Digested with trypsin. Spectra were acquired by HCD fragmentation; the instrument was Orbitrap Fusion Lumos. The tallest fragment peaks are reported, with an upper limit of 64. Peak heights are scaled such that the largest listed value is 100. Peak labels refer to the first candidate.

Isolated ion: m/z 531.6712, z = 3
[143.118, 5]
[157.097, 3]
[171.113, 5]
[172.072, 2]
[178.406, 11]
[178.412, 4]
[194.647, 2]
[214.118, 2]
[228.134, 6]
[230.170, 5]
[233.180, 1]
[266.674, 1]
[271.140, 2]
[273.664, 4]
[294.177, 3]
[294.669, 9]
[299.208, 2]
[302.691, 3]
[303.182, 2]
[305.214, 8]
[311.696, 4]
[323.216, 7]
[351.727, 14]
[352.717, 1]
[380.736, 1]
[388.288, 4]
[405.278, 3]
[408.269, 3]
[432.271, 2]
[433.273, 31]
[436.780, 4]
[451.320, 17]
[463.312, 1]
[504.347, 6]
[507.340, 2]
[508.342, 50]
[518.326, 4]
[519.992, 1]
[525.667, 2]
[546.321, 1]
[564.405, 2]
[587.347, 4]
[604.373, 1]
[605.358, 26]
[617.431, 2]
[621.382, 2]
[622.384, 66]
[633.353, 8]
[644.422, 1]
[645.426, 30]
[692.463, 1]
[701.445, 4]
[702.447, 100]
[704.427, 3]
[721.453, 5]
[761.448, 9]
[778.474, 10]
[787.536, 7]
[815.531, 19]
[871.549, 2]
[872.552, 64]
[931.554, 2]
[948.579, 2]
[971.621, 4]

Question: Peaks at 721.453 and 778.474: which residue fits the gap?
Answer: Spacing 57.021 -> glycine (G), residue mass 57.021.

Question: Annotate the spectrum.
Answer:
  451.320 y1
  508.342 y2
  622.384 y3
  311.696 y3(2+)
  721.453 y4
  778.474 y5
  948.579 y7
  433.273 b1
  645.426 b3
  702.447 b4
  815.531 b5
  872.552 b6
  971.621 b7
  604.373 y3-H2O
  605.358 y3-NH3
  303.182 y3-NH3(2+)
  704.427 y4-NH3
  352.717 y4-NH3(2+)
  761.448 y5-NH3
  931.554 y7-NH3
  405.278 a1
  504.347 a2
  617.431 a3
  787.536 a5
  525.667 parent-H2O(3+)
  143.118 int LG-CO
  157.097 int GV
  171.113 int LG
  172.072 int NG
  214.118 int VN
  228.134 int GLG
  271.140 int GVN
  305.214 whole tag

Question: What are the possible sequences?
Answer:
#1 [TMTpro]-QVLGLGVNGK[TMTpro]: 99%